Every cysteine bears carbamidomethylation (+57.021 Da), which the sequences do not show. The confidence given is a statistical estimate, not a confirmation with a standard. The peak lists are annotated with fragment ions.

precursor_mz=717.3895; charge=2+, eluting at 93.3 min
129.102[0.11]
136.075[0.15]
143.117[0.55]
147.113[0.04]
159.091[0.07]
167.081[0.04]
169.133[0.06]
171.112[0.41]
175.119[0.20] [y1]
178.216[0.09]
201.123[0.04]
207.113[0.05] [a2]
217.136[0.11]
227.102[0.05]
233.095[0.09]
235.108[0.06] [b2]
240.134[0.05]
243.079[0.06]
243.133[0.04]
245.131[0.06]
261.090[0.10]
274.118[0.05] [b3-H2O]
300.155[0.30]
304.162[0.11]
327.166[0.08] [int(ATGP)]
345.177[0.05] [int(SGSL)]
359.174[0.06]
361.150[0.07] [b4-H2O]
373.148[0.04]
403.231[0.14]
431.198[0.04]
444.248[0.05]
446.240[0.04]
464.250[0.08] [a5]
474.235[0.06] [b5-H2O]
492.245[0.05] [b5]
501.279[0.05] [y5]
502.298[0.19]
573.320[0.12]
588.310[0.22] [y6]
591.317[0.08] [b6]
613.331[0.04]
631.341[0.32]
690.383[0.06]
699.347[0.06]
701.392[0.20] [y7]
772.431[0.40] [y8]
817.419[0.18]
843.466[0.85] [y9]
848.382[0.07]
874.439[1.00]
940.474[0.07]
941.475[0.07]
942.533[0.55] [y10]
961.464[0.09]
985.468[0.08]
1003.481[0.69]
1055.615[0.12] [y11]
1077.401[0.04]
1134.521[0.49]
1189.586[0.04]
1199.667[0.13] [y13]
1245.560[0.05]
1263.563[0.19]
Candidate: FSGSLVAALSATGPR, 99%
Mods: none; Elemental formula: C63H104N18O20; Calculated mass: 1432.7674 Da; Cleavages seen: 9 of 14; Organism: Homo sapiens
Likely co-fragmented peptide: GLEMEGWEVVER, charge 2, m/z 717.34; its peaks: 171.112 is b2 | 300.155 is b3 | 304.162 is y2 | 403.231 is y3 | 431.198 is b4 | 502.298 is y4 | 631.341 is y5 | 817.419 is y6 | 874.439 is y7 | 1003.481 is y8 | 1134.521 is y9 | 1263.563 is y10

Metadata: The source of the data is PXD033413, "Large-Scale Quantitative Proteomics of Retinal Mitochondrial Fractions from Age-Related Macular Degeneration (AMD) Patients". The sample was taken from Homo sapiens. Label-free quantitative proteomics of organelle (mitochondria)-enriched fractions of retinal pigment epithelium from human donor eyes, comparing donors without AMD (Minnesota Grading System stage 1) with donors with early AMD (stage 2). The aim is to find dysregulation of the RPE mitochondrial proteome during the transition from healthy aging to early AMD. Experimental condition: material: retinal pigment epithelium, organelle-enriched fraction; clinical group: early AMD (Minnesota Grading System stage 2). Cleaved with trypsin. The mass spectrometer was Orbitrap Fusion Lumos.